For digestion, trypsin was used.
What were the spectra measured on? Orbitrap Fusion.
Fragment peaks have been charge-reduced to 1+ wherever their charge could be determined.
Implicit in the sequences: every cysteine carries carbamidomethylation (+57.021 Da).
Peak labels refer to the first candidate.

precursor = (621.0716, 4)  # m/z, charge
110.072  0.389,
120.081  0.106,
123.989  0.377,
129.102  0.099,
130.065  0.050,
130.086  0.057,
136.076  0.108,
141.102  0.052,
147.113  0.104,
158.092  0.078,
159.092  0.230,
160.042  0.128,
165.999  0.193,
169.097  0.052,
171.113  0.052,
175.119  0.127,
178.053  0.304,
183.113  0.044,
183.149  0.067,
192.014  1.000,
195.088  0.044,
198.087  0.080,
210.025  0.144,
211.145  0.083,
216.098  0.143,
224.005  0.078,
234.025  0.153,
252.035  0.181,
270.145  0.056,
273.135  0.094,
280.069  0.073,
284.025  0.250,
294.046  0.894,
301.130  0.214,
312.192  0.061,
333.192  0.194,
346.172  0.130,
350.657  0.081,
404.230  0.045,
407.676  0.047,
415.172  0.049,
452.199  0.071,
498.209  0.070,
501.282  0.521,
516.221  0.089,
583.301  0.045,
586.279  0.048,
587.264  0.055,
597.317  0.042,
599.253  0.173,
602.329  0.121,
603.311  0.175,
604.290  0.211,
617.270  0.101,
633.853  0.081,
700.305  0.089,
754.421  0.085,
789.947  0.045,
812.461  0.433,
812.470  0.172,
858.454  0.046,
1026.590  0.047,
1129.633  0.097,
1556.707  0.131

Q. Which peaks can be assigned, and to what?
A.
- imm(H), 110.072
- imm(F), 120.081
- y1-H2O, 129.102
- y1-NH3, 130.086
- imm(Y), 136.076
- y1, 147.113
- imm(W), 159.092
- internal GGT-H2O, 198.087
- internal GGT, 216.098
- internal TPA, 270.145
- a2, 273.135
- b2, 301.130
- internal PLT, 312.192
- y2, 333.192
- b7-H2O 2+, 350.657
- y3, 404.230
- b8-H2O 2+, 407.676
- b4, 415.172
- b9 2+, 452.199
- b5-H2O, 498.209
- y4, 501.282
- b5, 516.221
- b6-H2O, 599.253
- y5, 602.329
- b6, 617.270
- y11 2+, 633.853
- b7-H2O, 700.305
- y14 2+, 754.421
- y15 2+, 789.947
- y7, 812.470
- y10, 1129.633
- b16, 1556.707

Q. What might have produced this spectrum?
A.
1. HYGGTTTNAAVAAHGFIPLTPAWK (99%)

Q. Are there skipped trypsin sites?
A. No.

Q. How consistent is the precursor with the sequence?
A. m/z calculated: 621.0723. Resulting error: -1.1 ppm.